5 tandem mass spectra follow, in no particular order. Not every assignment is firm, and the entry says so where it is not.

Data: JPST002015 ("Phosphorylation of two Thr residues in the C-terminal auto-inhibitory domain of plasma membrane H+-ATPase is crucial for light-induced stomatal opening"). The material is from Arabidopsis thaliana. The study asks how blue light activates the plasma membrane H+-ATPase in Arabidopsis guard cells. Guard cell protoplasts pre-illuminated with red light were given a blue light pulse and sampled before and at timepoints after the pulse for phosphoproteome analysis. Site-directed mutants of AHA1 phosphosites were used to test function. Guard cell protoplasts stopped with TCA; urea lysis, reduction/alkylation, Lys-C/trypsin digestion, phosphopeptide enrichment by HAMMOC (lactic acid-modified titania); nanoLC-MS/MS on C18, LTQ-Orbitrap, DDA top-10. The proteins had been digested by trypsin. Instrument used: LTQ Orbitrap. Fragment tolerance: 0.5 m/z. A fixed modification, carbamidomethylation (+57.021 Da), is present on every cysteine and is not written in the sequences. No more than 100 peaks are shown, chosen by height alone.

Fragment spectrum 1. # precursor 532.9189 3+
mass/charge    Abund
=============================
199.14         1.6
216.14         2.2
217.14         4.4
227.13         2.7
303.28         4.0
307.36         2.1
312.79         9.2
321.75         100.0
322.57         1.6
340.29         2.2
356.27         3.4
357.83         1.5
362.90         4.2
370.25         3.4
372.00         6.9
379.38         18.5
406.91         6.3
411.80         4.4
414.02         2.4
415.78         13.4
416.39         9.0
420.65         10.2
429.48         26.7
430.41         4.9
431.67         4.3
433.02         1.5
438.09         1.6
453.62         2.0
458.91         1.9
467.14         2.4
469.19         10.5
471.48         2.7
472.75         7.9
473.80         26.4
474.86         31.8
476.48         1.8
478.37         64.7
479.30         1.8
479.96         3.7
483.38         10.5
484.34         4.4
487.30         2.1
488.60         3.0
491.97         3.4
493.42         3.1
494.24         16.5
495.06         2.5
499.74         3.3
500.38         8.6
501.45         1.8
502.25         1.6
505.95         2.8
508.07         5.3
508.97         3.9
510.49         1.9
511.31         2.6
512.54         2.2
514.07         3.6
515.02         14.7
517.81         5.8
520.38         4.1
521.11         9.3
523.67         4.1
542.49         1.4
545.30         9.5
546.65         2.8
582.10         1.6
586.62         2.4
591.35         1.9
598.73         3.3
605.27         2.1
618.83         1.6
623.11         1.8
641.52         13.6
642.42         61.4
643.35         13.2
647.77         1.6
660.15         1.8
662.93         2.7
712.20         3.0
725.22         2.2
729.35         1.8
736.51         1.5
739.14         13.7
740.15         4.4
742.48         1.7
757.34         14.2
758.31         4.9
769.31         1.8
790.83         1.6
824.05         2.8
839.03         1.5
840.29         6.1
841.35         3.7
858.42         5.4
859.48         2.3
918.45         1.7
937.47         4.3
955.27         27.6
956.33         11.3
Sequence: SKS[+79.9663]WGITDPELQR, probability 0.85 or S[+79.9663]KSWGITDPELQR, probability 0.15
The fragments leave the site open.
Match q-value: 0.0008
Protein: ABC family ABC transporter, putative (DUF3511) (At5g11970, Q9LYH6)
Observed mass: 1595.735 Da
Ion assignments (top candidate):
mz,ion
216.14,b2
303.28,y2
379.38,y6 2+
416.39,y3
420.65,b7 2+ or y7-H2O 2+
429.48,b8-H3PO4 2+ or y7 2+
469.19,b8-H2O 2+
478.37,b8 2+
500.38,precursor-H3PO4 3+
515.02,y9 2+
545.30,y4
642.42,y5
643.35,y5 M+1
662.93,b12-H3PO4 2+
739.14,b6
740.15,b6 M+1
757.34,y6
758.31,y6 M+1
840.29,b7
841.35,b7 M+1
858.42,y7
859.48,y7 M+1
955.27,b8
956.33,b8 M+1

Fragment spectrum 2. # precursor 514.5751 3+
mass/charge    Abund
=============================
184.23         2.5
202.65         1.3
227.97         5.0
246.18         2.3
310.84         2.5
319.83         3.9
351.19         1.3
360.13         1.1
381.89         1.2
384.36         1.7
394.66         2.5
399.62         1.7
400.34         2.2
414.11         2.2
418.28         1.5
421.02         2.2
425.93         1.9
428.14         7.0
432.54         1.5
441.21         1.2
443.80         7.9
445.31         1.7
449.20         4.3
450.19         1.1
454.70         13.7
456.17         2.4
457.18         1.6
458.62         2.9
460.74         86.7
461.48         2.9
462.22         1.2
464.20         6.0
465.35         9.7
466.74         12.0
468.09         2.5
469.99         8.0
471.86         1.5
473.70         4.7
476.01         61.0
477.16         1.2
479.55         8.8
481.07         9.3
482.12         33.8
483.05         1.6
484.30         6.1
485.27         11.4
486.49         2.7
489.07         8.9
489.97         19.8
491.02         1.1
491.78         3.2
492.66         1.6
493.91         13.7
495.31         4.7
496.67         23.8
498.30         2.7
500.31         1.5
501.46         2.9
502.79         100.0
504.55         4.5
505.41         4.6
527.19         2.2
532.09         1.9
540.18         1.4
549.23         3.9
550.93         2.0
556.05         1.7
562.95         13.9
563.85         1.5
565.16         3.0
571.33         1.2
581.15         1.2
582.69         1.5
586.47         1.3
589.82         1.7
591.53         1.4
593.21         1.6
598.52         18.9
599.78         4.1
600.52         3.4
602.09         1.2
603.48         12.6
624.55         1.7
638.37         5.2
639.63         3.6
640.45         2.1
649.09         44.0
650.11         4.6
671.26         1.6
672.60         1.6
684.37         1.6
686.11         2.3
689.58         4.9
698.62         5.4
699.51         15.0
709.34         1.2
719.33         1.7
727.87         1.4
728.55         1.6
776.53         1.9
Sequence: SGTTAYRS[+79.9663]PSHGLK, probability 0.95
Observed mass: 1540.703 Da
Ion assignments:
mz,ion
246.18,b3
466.74,y12 3+
481.07,y8 2+
482.12,precursor-H3PO4 3+
562.95,y9 2+
598.52,y10 2+
638.37,y6
649.09,y11 2+
699.51,y12 2+

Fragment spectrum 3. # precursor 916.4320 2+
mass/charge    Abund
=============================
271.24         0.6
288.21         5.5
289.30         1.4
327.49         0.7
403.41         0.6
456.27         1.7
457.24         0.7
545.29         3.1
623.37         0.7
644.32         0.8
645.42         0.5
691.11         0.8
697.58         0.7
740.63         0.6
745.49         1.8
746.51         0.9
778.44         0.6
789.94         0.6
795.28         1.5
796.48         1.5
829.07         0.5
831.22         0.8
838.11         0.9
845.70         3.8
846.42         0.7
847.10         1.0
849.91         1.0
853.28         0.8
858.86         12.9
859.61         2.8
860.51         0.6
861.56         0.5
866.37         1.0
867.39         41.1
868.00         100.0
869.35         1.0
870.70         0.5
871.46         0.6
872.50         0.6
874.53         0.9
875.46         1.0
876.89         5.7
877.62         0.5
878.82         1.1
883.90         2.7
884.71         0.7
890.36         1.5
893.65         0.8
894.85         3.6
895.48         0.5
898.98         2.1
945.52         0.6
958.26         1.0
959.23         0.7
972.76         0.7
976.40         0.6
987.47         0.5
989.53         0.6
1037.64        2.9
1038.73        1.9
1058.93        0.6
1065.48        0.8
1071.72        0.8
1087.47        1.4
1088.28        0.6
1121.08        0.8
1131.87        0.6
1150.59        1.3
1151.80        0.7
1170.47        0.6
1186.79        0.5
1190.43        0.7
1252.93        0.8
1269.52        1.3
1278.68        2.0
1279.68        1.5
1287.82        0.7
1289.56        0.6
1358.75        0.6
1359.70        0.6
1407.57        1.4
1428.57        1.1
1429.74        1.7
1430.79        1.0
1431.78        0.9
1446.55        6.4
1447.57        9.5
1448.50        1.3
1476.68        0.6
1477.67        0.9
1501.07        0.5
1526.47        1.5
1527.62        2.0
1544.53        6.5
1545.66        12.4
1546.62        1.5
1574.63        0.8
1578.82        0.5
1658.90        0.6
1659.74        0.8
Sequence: TRS[+79.9663]EQLYETVAADIR, probability 0.80 or T[+79.9663]RSEQLYETVAADIR, probability 0.20
The fragments leave the site open.
Observed mass: 1830.849 Da
Ion assignments (top candidate):
mz,ion
288.21,y2
545.29,y5
867.39,precursor-H3PO4 2+
1037.64,y9
1038.73,y9 M+1
1446.55,b13-H3PO4
1527.62,b13-NH3
1544.53,b13

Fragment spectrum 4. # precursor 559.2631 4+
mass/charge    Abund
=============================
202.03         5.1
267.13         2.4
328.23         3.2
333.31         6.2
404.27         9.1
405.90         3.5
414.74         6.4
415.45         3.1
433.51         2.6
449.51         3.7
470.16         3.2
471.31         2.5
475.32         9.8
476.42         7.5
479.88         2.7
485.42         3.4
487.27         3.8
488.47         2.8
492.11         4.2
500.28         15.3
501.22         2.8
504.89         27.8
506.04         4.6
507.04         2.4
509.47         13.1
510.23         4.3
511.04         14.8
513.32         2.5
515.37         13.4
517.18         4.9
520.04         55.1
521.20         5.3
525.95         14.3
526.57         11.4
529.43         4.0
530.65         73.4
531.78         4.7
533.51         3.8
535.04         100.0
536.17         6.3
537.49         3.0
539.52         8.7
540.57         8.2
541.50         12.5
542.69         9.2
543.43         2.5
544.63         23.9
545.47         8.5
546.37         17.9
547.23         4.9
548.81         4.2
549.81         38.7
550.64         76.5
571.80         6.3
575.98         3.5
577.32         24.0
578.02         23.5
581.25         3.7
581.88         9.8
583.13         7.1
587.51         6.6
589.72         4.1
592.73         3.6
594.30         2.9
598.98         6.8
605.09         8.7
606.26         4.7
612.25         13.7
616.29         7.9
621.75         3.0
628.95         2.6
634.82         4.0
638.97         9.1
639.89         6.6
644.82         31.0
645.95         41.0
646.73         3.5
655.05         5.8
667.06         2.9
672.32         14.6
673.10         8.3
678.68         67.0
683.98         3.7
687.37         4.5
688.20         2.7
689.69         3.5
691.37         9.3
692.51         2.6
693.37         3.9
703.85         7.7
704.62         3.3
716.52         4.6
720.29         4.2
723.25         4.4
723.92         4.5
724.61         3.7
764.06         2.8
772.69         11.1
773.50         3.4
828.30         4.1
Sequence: S[+79.9663]NTSDTRPRTPIHESAATGR, probability 0.30 or SNTS[+79.9663]DTRPRTPIHESAATGR, probability 0.25 or SNTSDTRPRT[+79.9663]PIHESAATGR, probability 0.20 or SNT[+79.9663]SDTRPRTPIHESAATGR, probability 0.15
The fragments leave the site open.
Observed mass: 2233.023 Da
Ion assignments (top candidate):
mz,ion
404.27,y4
475.32,y5
487.27,b5-H3PO4
515.37,b13 3+
520.04,y10 2+
535.04,precursor-H3PO4 4+
549.81,b10-H3PO4 2+
550.64,y15 3+
691.37,y7
692.51,y7 M+1
772.69,b13 2+

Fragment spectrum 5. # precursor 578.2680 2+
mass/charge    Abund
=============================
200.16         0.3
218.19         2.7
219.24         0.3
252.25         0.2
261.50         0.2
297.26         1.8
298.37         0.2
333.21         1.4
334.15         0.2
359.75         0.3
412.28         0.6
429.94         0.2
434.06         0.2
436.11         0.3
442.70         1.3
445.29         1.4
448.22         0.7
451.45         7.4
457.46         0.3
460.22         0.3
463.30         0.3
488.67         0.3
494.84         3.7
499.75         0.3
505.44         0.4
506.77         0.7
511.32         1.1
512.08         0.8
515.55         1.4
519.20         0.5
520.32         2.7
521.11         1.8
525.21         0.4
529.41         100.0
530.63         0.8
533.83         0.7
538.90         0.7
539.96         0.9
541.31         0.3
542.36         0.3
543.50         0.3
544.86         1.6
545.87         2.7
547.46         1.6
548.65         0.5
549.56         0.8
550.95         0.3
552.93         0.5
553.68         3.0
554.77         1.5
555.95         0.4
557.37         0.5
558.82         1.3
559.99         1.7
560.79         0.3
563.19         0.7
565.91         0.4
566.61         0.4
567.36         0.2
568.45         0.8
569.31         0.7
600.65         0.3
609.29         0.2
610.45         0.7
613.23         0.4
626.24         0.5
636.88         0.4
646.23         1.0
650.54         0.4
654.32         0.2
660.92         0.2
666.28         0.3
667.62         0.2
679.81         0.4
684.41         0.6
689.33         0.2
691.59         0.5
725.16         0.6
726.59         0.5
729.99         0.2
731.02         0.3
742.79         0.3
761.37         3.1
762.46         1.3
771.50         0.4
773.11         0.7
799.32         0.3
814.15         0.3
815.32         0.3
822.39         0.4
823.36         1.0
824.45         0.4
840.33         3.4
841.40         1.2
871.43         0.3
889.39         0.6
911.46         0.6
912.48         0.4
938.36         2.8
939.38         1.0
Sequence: S[+79.9663]VKDVVDDAK, probability 0.99
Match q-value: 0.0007
Observed mass: 1154.521 Da
Ion assignments:
mz,ion
218.19,y2
494.84,y9 2+
529.41,precursor-H3PO4 2+
761.37,y7
762.46,y7 M+1
840.33,b8-H3PO4
841.40,b8-H3PO4 M+1
938.36,b8
939.38,b8 M+1